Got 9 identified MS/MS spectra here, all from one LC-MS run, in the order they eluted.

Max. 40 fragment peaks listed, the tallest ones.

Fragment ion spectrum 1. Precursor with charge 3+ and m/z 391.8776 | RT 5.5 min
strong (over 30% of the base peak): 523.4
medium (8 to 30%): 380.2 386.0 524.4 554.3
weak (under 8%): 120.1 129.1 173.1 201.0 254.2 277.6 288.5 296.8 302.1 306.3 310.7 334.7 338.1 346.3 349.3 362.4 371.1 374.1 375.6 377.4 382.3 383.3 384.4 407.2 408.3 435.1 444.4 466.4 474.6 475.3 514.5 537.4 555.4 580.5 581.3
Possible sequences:
- KPGVTHFTMR: 0.99
Molecular formula: C52H84N16O13S; Calculated mass: 1172.6124 Da; Residues the ladder does not order: P2-V4, T8-R10
Fragment matches:
y3 407.2
y4 554.3
y5^2 346.3
y9^2 523.4
b4 382.3
b6^2 310.7
b7^2 384.4
precursor-H2O^3 386.0
immonium F 120.1
y3 13C 408.3
y4 13C 555.4

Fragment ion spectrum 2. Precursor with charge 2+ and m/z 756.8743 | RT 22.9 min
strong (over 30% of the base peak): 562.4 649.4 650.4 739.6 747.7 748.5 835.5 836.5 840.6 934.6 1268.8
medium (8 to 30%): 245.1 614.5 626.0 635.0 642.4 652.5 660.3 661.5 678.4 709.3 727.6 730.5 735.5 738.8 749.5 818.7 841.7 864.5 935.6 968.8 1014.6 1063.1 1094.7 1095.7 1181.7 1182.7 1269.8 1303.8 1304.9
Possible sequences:
- MLSSC(cam)VSVSSQVTK: 0.99
Molecular formula: C61H109N17O23S2; Calculated mass: 1511.7324 Da; Residues the ladder does not order: M1-L2, S10-K14
Fragment matches:
y5 562.4
y6 649.4
y7 748.5
y8 835.5
y9 934.6
y10 1094.7
y11 1181.7
y12 1268.8
y12^2 635.0
b2 245.1
b6 678.4
b8 864.5
y7-H2O 730.5
y12-H2O^2 626.0
b6-H2O 660.3
precursor-H2O^2 747.7
y6 13C 650.4
y7 13C 749.5
y8 13C 836.5
y9 13C 935.6
y10 13C 1095.7
y11 13C 1182.7
y12 13C 1269.8

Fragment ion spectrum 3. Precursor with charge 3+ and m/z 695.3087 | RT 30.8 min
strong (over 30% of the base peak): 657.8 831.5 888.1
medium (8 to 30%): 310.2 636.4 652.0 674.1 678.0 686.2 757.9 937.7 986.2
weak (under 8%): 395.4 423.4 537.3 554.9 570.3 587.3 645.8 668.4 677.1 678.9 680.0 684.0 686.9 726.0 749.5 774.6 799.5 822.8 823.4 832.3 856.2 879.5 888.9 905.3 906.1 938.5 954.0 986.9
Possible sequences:
- IPVIFC(cam)C(cam)ENNHYGM(ox)GTR: 0.99
Molecular formula: C88H134N26O27S3; Calculated mass: 2082.9074 Da; Residues the ladder does not order: C7-Y12, G13-R17
Fragment matches:
y5 537.3
y11^2 678.0
y12^2 757.9
y13^2 831.5
y14^2 888.1
y15^2 937.7
y16^2 986.2
y16^3 657.8
b3 310.2
b4 423.4
b5 570.3
b12^2 774.6
y16-H2O^3 or y16-NH3^3 652.0

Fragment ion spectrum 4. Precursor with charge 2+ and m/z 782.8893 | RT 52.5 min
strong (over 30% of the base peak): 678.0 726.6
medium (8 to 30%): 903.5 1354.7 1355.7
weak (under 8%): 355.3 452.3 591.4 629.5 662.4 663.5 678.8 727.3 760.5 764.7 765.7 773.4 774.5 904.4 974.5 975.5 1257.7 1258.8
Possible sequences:
- LPPPWAPGMQWER: 0.90
Molecular formula: C74H105N19O17S; Calculated mass: 1563.7657 Da; Residues the ladder does not order: P4-W5, P7-R13
Fragment matches:
y7 903.5
y7^2 452.3
y8 974.5
y10 1257.7
y10^2 629.5
y11 1354.7
y11^2 678.0
y12^2 726.6
b5 591.4
b6 662.4
b6 13C 663.5
y7 13C 904.4
y8 13C 975.5
y10 13C 1258.8
y11 13C 1355.7

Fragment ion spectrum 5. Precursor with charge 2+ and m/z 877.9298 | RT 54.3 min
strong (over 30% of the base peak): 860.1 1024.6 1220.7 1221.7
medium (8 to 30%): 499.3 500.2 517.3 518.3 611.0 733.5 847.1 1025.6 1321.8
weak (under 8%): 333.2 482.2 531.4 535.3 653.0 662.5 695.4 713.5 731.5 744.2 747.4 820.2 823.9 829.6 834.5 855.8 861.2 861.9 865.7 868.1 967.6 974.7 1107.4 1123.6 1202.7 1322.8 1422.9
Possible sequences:
- FNATTPVGSFAMNLER: 0.99
Molecular formula: C77H119N21O24S; Calculated mass: 1753.8458 Da; Residues the ladder does not order: F1-N2, S9-F10, N13-R16
Fragment matches:
y4 531.4
y5 662.5
y6 733.5
y8 967.6
y9 1024.6
y10 1123.6
y11 1220.7
y11^2 611.0
y12 1321.8
y13 1422.9
y14^2 747.4
b3 333.2
b5 535.3
b7 731.5
y11-H2O 1202.7
b5-H2O 517.3
b7-H2O 713.5
y9 13C 1025.6
y11 13C 1221.7
y12 13C 1322.8

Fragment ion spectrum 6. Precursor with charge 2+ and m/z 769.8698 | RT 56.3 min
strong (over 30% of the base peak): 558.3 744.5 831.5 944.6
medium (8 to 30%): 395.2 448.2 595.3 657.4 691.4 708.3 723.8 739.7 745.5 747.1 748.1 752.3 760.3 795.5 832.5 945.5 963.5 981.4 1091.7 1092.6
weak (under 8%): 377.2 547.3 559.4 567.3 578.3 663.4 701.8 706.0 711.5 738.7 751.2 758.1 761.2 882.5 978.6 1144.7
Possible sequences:
- FANDFLSSVYYGR: 0.99
Molecular formula: C72H99N17O21; Calculated mass: 1537.7201 Da; Residues the ladder does not order: F1-D4, Y11-R13
Fragment matches:
y3 395.2
y4 558.3
y5 657.4
y6 744.5
y7 831.5
y8 944.6
y9 1091.7
b4 448.2
b5 595.3
b6 708.3
b7 795.5
b8 882.5
b10 1144.7
y3-H2O 377.2
b5-NH3 578.3
b6-NH3 691.4
b9-H2O 963.5
a5 567.3
y4 13C 559.4
y6 13C 745.5
y7 13C 832.5
y8 13C 945.5
y9 13C 1092.6

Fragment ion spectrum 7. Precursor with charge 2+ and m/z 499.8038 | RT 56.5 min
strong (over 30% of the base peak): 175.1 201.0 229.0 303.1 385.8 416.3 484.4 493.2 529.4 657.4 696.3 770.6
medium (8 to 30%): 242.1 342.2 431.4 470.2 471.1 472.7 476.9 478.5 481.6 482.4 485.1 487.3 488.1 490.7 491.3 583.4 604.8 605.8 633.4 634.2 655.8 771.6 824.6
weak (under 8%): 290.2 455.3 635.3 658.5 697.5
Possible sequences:
- DILQLLQR: 0.99
Molecular formula: C44H79N13O13; Calculated mass: 997.5920 Da; Residues the ladder does not order: D1-I2
Fragment matches:
y1 175.1
y2 303.1
y3 416.3
y4 529.4
y5 657.4
y6 770.6
y6^2 385.8
b2 229.0
b3 342.2
b4 470.2
b5 583.4
b6 696.3
b7 824.6
a2 201.0
precursor-H2O^2 490.7
b4 13C 471.1
y5 13C 658.5
b6 13C 697.5
y6 13C 771.6

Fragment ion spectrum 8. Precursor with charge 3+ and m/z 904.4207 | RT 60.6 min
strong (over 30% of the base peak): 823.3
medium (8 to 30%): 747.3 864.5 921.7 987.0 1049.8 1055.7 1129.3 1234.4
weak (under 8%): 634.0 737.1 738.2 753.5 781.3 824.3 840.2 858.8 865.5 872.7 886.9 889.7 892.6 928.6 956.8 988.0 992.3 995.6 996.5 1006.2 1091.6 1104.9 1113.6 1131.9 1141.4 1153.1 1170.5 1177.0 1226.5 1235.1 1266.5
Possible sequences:
- MLPIFHMYADNVFHMGESGSGTAAK: 0.90
Molecular formula: C120H179N31O35S3; Calculated mass: 2710.2342 Da; Residues the ladder does not order: M1-L2, P3-I4, A9-H14, G16-K25
Fragment matches:
y10 864.5
y11 995.6
y17^2 840.2
y18^2 921.7
y19^2 987.0
y20^2 1055.7
y21^2 1129.3
y23^2 1234.4
y23^3 823.3
y15^2 or y21-H2O^3 747.3
y10 13C 865.5
y11 13C 996.5

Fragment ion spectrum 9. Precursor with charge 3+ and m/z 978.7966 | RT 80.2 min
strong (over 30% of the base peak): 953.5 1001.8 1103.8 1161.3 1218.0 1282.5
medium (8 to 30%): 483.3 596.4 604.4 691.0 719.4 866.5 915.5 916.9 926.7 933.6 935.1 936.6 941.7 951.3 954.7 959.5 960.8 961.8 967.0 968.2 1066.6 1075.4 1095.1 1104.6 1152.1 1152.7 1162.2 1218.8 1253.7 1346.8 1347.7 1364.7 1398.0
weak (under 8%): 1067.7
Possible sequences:
- ELEELDGFTYEEVKDALSFDSQELK: 0.99
Molecular formula: C130H196N28O49; Calculated mass: 2933.3706 Da; Residues the ladder does not order: E1-L2, Y10-V13, K14-A16, S21-K25
Fragment matches:
y5 604.4
y6 719.4
y7 866.5
y8 953.5
y9 1066.6
y12^2 691.0
y16^2 951.3
y17^2 1001.8
y18^2 1075.4
y19^2 1103.8
y20^2 1161.3
y21^2 1218.0
y22^2 1282.5
y23^2 1346.8
b8 933.6
b16^2 935.1
y20-H2O^2 1152.1
b4-H2O 483.3
b5-H2O 596.4
b8-H2O 915.5
y8 13C 954.7
y9 13C 1067.7

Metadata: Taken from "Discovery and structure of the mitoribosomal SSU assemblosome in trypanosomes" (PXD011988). The analysed material came from Trypanosoma brucei brucei TREU927. Protease: trypsin. For these measurements the instrument was LTQ Orbitrap Elite. Fragment masses are of low resolution, good to about 0.5 m/z.